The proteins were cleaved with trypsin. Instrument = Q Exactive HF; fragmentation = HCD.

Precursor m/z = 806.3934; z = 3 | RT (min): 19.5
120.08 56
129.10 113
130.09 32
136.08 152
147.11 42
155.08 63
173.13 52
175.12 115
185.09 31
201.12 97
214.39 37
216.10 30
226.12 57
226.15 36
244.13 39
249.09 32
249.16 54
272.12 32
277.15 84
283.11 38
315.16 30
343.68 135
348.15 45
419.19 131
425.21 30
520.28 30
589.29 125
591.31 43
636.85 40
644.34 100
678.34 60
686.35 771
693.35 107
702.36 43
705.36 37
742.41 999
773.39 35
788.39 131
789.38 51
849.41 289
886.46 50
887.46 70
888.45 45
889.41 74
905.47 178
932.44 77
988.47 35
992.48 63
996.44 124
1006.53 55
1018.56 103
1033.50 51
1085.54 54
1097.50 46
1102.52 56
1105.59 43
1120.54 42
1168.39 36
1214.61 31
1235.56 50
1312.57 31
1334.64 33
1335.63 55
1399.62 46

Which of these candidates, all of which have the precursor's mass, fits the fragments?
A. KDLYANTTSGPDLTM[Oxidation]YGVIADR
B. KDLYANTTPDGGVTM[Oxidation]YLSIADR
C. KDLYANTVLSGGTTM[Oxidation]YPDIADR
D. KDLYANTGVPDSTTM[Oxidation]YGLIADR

Answer: C, KDLYANTVLSGGTTM[Oxidation]YPDIADR. Matched ions (b and y): 5 for A, 6 for B, 17 for C and 5 for D.

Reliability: 0.99
Interpreted peaks:
  175.12 y1
  589.29 y5
  686.35 y6
  343.68 y6++
  849.41 y7
  425.21 y7++
  996.44 y8
  1097.50 y9
  1312.57 y12
  1399.62 y13
  244.13 b2
  520.28 b4
  591.31 b5
  705.36 b6
  905.47 b8
  1018.56 b9
  1105.59 b10
  1033.50 y9-CH4SO
  226.12 b2-H2O
  788.39 b7-H2O
  789.38 b7-NH3
  887.46 b8-H2O
  888.45 b8-NH3
  702.36 b14-H2O++
  173.13 internal TV-CO
  201.12 internal TV
  216.10 internal NT
  249.09 internal TM[Oxidation]
  249.16 internal LY-CO
  277.15 internal LY
  315.16 internal NTV
  136.08 Imm-Y